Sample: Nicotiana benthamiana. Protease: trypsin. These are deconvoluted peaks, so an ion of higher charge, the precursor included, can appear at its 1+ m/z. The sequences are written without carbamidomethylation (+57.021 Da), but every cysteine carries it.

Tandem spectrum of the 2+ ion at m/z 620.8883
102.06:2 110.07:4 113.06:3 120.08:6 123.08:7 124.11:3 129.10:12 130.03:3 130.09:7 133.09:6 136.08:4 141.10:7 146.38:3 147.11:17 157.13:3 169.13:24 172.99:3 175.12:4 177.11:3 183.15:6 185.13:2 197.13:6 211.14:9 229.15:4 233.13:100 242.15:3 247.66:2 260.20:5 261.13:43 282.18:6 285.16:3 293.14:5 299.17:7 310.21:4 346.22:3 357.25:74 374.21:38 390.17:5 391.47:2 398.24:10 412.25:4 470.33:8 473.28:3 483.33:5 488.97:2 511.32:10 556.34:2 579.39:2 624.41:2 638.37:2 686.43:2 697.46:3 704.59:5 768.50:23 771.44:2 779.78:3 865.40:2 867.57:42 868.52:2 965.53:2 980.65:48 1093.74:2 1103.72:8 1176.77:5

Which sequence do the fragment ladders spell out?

Precursor record: m/z 620.8883 | charge 2+ | neutral mass 1239.762 Da.

y ions, from the C-terminus, starting at water plus a proton (19.018):
y1 147.11: +128.09 = K
y2 260.20: +113.09 = L/I
y3 357.25: +97.05 = P
y4 470.33: +113.08 = L/I
y6 697.46: +227.13 = perhaps A + R, or L/I + N, or Q + V (order unknown)
y7 768.50: +71.04 = A
y8 867.57: +99.07 = V
y9 980.65: +113.08 = L/I
y10 1093.74: +113.09 = L/I
From the final y ion to the whole peptide (MH+): 147.03 = M(+15.99)

The b ladder begins at 1.007 (a proton) and is read from the N-terminus:
b2 261.13: +260.12 = perhaps L/I + M(+15.99), or P + Y (order unknown)
b3 374.21: +113.08 = L/I
b4 473.28: +99.07 = V
b? 771.44: +298.16 = unidentified residues

So far the sequence reads M[Oxidation]LLVA[227.13]LPLK, with masses in place of the unread parts. I and L are not distinguished.

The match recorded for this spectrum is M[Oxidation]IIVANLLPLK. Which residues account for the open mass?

The gap of 227.13 is NL, calculated 227.127.
Calculated mass 1239.762 Da; observed 1239.762 Da.

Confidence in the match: 99%
Peak labels: y1+ at 147.11, y2+ at 260.20, y3+ at 357.25, y4+ at 470.33, y6+ at 697.46, y7+ at 768.50, y8+ at 867.57, y9+ at 980.65, y10+ at 1093.74, b2+ at 261.13, b3+ at 374.21, b4+ at 473.28, b7+ at 771.44, y1-H2O+ at 129.10, y1-NH3+ at 130.09, b2-CH4SO+ at 197.13, b3-CH4SO+ at 310.21, a2+ at 233.13, a3+ at 346.22, internal LP-CO at 183.15, internal LP at 211.14, internal VAN at 285.16, internal ANL at 299.17, internal IVAN at 398.24, internal ANLL at 412.25